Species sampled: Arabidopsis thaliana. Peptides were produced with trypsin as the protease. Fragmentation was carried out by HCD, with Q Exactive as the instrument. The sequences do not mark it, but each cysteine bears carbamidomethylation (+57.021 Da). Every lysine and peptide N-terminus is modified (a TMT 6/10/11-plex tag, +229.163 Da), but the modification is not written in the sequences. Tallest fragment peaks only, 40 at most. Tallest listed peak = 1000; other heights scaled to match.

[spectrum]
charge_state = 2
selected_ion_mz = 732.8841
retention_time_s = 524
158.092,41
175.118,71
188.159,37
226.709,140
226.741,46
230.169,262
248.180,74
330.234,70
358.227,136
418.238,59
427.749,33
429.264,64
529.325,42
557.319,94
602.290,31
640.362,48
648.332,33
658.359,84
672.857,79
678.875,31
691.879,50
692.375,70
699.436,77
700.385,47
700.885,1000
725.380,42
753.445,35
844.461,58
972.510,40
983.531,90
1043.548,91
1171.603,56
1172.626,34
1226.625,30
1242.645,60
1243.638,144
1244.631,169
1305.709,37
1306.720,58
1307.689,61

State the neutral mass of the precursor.
The neutral mass is 1463.754 Da, from (m/z − 1.00728) × 2.

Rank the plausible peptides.
- QAQM[+15.9949]ITEVSGR (confidence 0.99)

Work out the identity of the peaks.
175.118  y1
418.238  y4
648.332  y6
358.227  b1
429.264  b2
557.319  b3
158.092  y1-NH3
844.461  y8-CH4SO
972.510  y9-CH4SO
1043.548  y10-CH4SO
640.362  b4-CH4SO
753.445  b5-CH4SO
983.531  b7-CH4SO
330.234  a1
529.325  a3
700.885  precursor-CH4SO 2+
230.169  whole tag

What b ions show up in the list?
b1, b2 and b3.

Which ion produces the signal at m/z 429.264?
That's b2 at m/z 429.264, in other words the first 2 residues (QA), charge 1+.